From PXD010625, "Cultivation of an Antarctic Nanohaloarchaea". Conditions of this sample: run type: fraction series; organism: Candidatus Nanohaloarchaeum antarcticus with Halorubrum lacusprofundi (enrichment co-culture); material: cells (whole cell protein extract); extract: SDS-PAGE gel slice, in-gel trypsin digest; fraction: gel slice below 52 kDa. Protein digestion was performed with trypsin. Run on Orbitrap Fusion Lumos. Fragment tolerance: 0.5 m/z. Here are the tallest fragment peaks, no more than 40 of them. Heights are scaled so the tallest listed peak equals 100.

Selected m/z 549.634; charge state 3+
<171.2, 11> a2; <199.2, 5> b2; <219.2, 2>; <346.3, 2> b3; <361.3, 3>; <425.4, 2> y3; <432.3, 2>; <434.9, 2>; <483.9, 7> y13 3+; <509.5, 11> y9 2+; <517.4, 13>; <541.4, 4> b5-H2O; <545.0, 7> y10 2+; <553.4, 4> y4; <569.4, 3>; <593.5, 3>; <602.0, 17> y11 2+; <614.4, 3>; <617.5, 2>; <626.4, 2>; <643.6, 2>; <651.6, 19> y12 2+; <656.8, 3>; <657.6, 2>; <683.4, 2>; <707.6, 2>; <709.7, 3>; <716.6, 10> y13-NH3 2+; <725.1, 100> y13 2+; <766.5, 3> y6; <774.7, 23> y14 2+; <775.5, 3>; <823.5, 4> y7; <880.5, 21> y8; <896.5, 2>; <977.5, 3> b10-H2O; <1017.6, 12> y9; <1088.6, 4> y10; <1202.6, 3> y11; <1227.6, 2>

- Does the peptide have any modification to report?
  No modification to report.

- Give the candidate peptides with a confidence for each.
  {"VVFVNAHGGNVQHLR": "99%"}

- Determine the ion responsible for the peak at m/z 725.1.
  The ion at m/z 725.1 is y13 2+, corresponding to the last 13 residues (FVNAHGGNVQHLR), charge 2+.

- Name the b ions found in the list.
  b2 and b3.